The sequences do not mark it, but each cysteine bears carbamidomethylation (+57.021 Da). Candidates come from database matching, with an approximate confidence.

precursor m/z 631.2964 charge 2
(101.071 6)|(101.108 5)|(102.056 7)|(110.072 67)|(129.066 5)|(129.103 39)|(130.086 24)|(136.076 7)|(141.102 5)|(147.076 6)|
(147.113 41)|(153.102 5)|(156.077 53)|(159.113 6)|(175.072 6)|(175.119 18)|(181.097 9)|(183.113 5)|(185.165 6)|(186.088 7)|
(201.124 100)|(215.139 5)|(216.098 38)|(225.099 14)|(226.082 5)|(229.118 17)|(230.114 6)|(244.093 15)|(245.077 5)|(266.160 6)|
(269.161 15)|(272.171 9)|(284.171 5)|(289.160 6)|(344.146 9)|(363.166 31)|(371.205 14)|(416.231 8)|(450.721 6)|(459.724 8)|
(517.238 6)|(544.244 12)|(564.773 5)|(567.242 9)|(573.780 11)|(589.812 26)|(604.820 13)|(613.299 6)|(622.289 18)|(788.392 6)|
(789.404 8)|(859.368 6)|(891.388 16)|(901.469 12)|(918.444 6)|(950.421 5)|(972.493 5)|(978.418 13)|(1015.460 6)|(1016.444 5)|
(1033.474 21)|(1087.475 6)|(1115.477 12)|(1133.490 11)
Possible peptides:
  DIDEFRDSHK (99%)
Mass error: +3.8 ppm | Bonds covered: 7 of 9 | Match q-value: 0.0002 | Protein match: Transmembrane protein (tag-280, Q9U3J2) | Organism: Caenorhabditis elegans
What each peak is:
  101.108 imm K
  102.056 imm E
  110.072 imm H
  129.103 y1-H2O
  130.086 y1-NH3
  147.113 y1
  201.124 a2
  225.099 internal-SH
  229.118 b2
  245.077 internal-DE
  266.160 y2-H2O
  284.171 y2
  344.146 b3
  371.205 y3
  450.721 y7-H2O²⁺
  459.724 y7²⁺
  517.238 y8²⁺
  564.773 y9-H2O²⁺
  573.780 y9²⁺
  622.289 parent-H2O²⁺
  789.404 y6
  891.388 b7
  918.444 y7
  950.421 a8
  978.418 b8
  1015.460 y8-H2O
  1016.444 y8-NH3
  1033.474 y8
  1087.475 a9
  1115.477 b9

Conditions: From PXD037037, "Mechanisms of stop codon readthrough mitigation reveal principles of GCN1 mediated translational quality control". Species in the dataset: Caenorhabditis elegans and Homo sapiens. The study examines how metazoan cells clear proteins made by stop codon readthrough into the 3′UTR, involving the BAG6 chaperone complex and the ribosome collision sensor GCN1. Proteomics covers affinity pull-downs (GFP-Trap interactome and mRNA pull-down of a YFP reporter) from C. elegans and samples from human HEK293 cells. Digestion enzyme: trypsin. Recorded with HCD fragmentation (instrument: Q Exactive HF).